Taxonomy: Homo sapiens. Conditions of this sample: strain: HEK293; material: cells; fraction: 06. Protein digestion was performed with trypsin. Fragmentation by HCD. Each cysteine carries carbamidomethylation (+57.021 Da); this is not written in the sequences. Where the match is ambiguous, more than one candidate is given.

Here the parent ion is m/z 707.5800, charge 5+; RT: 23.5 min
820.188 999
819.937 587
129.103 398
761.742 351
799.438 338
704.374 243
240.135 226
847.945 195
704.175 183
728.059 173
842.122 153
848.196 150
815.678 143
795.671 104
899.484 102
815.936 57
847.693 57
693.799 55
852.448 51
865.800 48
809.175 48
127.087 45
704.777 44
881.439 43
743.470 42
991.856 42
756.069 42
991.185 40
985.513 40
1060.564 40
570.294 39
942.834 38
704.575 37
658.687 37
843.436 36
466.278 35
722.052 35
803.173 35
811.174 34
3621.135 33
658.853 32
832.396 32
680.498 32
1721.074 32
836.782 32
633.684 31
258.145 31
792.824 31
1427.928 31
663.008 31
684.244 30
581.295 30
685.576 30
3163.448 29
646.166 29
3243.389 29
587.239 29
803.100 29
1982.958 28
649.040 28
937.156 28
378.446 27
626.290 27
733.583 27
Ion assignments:
  466.278 y4
  633.684 y20(3+)
  728.059 y23(3+)
  761.742 y24(3+)
  799.438 y25(3+)
  842.122 y26(3+)
  865.800 y27(3+)
  899.484 y28(3+)
  985.513 y30(3+)
  1060.564 y32(3+)
  258.145 b2
  991.185 b30(3+)
  240.135 b2-18
  704.175 p-17(5+)
  581.295 internal PPKEE
  704.374 p-17(5+)+i
  704.575 p-17(5+)+2i
  704.777 p-17(5+)+3i
Candidates: {"KEPPKEETAQLTGPEAGRKPARGVGSGGQGPPPPR": 0.90}
Mods: none | Elemental formula: C151H249N49O49 | Calculated monoisotopic mass: 3532.8499 Da | Mass error: +3.9 ppm | Matched intensity: 35% | Cleavages seen: 12 of 34 | From protein: Protein PRRC2A (PRRC2A, P48634) | Taxon: Homo sapiens | Measured neutral mass: 3532.864 Da | Residues the ladder does not order: K1-E2, P4-K5, G13-E15, A16-G30, P32-R35